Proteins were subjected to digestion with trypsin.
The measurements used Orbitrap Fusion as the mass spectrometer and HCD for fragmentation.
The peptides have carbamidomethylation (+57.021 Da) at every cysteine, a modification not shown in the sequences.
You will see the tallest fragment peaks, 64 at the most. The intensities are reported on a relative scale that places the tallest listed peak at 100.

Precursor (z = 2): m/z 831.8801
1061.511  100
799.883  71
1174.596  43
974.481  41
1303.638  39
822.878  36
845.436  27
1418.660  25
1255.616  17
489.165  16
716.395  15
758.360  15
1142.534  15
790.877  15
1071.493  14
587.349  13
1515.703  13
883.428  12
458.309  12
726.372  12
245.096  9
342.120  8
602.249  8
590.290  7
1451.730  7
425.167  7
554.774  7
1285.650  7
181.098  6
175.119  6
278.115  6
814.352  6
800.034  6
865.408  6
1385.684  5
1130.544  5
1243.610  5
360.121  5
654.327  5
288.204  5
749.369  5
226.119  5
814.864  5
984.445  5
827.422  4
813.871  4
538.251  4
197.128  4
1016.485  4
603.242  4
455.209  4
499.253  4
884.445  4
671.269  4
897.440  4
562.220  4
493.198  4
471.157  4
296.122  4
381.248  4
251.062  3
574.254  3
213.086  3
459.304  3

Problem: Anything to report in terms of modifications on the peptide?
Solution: Affirmative: oxidation on M1.

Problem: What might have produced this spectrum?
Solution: M(ox)PDELSEEEEGLLR [0.99]

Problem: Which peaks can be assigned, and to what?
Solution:
175.119: y1
181.098: b2-CH4SO
213.086: internal PD
245.096: b2
288.204: y2
296.122: b3-CH4SO
360.121: b3
425.167: b4-CH4SO
458.309: y4
471.157: b4-H2O
489.165: b4
538.251: b5-CH4SO
574.254: a5
587.349: y5
602.249: b5
671.269: b6-H2O
716.395: y6
758.360: y13++
799.883: parent-CH4SO++
822.878: parent-H2O++
827.422: y7-H2O
845.436: y7
974.481: y8
1061.511: y9
1174.596: y10
1303.638: y11
1418.660: y12

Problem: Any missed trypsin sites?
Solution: It has none.

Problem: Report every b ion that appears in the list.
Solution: b2, b3, b4 and b5.

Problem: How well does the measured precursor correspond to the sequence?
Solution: That is an error of +0.1 ppm, since the calculated m/z is 831.8800.